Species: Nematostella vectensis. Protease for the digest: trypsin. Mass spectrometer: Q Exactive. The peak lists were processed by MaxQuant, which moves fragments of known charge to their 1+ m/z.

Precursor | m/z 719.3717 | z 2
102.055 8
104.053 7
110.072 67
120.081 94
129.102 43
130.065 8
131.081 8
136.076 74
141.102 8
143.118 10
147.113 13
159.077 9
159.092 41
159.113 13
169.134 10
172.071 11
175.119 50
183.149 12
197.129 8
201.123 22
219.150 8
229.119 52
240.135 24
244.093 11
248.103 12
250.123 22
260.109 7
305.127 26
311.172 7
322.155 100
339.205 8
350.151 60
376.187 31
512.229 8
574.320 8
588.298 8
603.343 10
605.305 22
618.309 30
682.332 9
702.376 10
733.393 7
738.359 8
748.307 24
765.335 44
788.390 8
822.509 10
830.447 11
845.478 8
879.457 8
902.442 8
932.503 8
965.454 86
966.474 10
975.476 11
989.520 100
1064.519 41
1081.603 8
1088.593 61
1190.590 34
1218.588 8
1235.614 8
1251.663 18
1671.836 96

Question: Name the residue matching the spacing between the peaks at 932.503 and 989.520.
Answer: The match is glycine (G): gap 57.017, residue mass 57.021.

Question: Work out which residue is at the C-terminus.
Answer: R (arginine).

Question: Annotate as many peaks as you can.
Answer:
| m/z | ion |
|---|---|
| 175.12 | y1 +R |
| 603.34 | y5 |
| 845.48 | y7 +LE |
| 932.50 | y8 +S |
| 989.52 | y9 +G |
| 1088.59 | y10 +V |
| 1251.66 | y11 +Y |
| 350.15 | b2 +WY |
| 322.16 | a2 |
| 102.06 | imm. E |
| 136.08 | imm. Y |
| 159.09 | imm. W |

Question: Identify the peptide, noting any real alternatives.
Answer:
* WYVGSLEETVVR, 0.99